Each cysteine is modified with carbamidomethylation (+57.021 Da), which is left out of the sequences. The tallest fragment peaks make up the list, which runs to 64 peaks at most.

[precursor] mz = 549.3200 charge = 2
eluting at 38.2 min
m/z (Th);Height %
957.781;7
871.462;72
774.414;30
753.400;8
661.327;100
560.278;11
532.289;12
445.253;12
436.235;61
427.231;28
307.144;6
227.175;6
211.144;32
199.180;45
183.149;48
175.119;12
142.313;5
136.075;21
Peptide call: LLPLTDQAAR (99%)
Modified residues: none
Precursor error: +1.3 ppm
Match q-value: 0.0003
Protein match: Plectin (PLEC, A0A8I3N0L9)
Position in protein: 2960-2969
Organism: Canis lupus
Observed mass: 1096.625 Da
Stretches of unproven order: Q7-A9
Peak annotations: 661.327 [y6]; 871.462 [y8]; 436.235 [y8 2+]; 183.149 [internal LP-CO]; 199.180 [a2]; 211.144 [internal LP]; 774.414 [y7]; 427.231 [y8-H2O 2+]; 175.119 [y1]; 445.253 [y4]; 560.278 [y5]; 227.175 [b2]

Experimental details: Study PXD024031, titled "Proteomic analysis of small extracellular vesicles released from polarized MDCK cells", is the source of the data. Sample from Canis lupus familiaris. Serum-free media cleared by stepwise centrifugation and 0.22 µm filtration; sEVs pelleted by ultracentrifugation (P100); TCA precipitation; DTT/iodoacetic acid; trypsin; SCX and C18 tip cleanup; EASY-nLC 1200 with Q Exactive Plus, data-dependent MS/MS. Conditions of this sample: strain: MDCK; material: small extracellular vesicles (100,000 g pellet) from conditioned medium; medium: culture medium without fetal bovine serum. Proteins were cut into peptides with trypsin.